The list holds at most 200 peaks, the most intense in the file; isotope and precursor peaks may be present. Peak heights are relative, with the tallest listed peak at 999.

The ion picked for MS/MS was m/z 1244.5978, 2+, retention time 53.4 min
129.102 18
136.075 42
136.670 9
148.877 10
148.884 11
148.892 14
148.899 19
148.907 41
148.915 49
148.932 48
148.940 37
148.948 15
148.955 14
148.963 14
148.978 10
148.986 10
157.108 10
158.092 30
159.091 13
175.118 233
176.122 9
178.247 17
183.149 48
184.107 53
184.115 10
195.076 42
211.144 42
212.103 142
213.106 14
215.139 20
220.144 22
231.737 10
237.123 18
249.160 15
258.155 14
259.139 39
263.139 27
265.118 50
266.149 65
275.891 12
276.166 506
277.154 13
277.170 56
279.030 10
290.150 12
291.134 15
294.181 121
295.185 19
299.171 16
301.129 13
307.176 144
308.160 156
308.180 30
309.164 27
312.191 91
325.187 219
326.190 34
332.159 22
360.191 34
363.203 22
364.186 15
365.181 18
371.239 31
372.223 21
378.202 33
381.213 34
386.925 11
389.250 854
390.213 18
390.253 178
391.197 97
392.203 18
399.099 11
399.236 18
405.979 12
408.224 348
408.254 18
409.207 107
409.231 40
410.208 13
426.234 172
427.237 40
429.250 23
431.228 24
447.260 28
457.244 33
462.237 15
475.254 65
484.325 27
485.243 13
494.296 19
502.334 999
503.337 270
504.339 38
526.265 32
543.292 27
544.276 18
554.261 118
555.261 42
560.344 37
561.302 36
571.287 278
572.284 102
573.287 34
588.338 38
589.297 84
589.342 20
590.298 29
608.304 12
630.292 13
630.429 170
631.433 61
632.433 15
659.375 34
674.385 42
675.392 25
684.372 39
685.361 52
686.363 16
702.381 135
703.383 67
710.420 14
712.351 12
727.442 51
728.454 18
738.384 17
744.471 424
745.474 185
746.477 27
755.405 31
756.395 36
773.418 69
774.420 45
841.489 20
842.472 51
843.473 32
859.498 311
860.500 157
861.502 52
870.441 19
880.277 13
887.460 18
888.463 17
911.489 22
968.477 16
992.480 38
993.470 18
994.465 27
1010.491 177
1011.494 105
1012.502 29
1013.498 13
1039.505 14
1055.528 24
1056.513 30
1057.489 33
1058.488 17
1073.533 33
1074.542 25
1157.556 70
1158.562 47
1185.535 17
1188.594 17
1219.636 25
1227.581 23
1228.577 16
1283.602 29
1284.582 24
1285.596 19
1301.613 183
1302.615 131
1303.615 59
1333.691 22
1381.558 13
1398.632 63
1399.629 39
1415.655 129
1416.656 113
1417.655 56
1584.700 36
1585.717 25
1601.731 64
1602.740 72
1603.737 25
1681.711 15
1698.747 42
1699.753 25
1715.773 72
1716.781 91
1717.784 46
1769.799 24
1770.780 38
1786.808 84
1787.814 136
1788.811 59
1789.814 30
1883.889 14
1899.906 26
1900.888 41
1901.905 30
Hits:
* NPLTYIANWNGSFC[Trioxidation]DNKLLTR	90%
Modified residues: trioxidation on C14
Error: -1.7 ppm
Intensity explained: 85%
Bond coverage: 18 of 20
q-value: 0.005
Order not shown by the fragments: N1-P2, G11-S12
Fragment ions:
136.075	Y immonium
157.108	y1-18
158.092	y1-17
159.091	W immonium
175.118	y1
176.122	y1 13C
183.149	internal-PL-28
184.107	a2
195.076	b2-17
211.144	internal-PL
212.103	b2
213.106	b2 13C
215.139	internal-LT
237.123	internal-TY-28
249.160	internal-YI-28
258.155	y2-18
259.139	y2-17
265.118	internal-TY
276.166	y2
277.154	internal-YI
277.170	y2 13C
294.181	internal-PLT-18
295.185	internal-PLT-18 13C
299.171	internal-IAN
301.129	internal-NW
307.176	b3-18
308.160	b3-17
308.180	b3-18 13C
309.164	b3-17 13C
312.191	internal-PLT
325.187	b3
326.190	b3 13C
360.191	internal-LTY-18
371.239	y3-18
372.223	y3-17
378.202	internal-LTY
389.250	y3
390.253	y3 13C
408.224	b4-18
409.207	b4-17
409.231	b4-18 13C
410.208	b4-17 13C
426.234	b4
427.237	b4 13C
462.237	internal-YIAN
475.254	internal-PLTY
484.325	y4-18
502.334	y4
503.337	y4 13C
504.339	y4 13C2
561.302	a5
571.287	b5-18
588.338	internal-PLTYI
589.297	b5
589.342	internal-PLTYI 13C
590.298	b5 13C
630.429	y5
631.433	y5 13C
632.433	y5 13C2
659.375	internal-PLTYIA
674.385	a6
675.392	a6 13C
684.372	b6-18
702.381	b6
703.383	b6 13C
727.442	y6-17
744.471	y6
745.474	y6 13C
746.477	y6 13C2
755.405	b7-18
756.395	b7-17
773.418	b7
774.420	b7 13C
841.489	y7-18
842.472	y7-17
843.473	y7-17 13C
859.498	y7
860.500	y7 13C
861.502	y7 13C2
870.441	b8-17
887.460	b8
888.463	b8 13C
992.480	y8-18
993.470	y8-17
1010.491	y8
1011.494	y8 13C
1012.502	y8 13C2
1013.498	y8 13C3
1055.528	b9-18
1056.513	b9-17
1073.533	b9
1074.542	b9 13C
1157.556	y9
1158.562	y9 13C
1227.581	b11-17
1228.577	b11-17 13C
1283.602	y11-18
1284.582	y11-17
1285.596	y11-17 13C
1301.613	y11
1302.615	y11 13C
1303.615	y11 13C2
1398.632	y12-17
1399.629	y12-17 13C
1415.655	y12
1416.656	y12 13C
1417.655	y12 13C2
1584.700	y13-17
1585.717	y13-17 13C
1601.731	y13
1602.740	y13 13C
1603.737	y13 13C2
1698.747	y14-17
1699.753	y14-17 13C
1715.773	y14
1716.781	y14 13C
1717.784	y14 13C2
1769.799	y15-17
1786.808	y15
1787.814	y15 13C
1788.811	y15 13C2
1789.814	y15 13C3
1899.906	y16

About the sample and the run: Derived from Prevotella intermedia ATCC 25611 = DSM 20706. Experimental condition: strain: ATCC 25611. The enzyme used for digestion was trypsin. Instrument for these spectra: Orbitrap Fusion Lumos.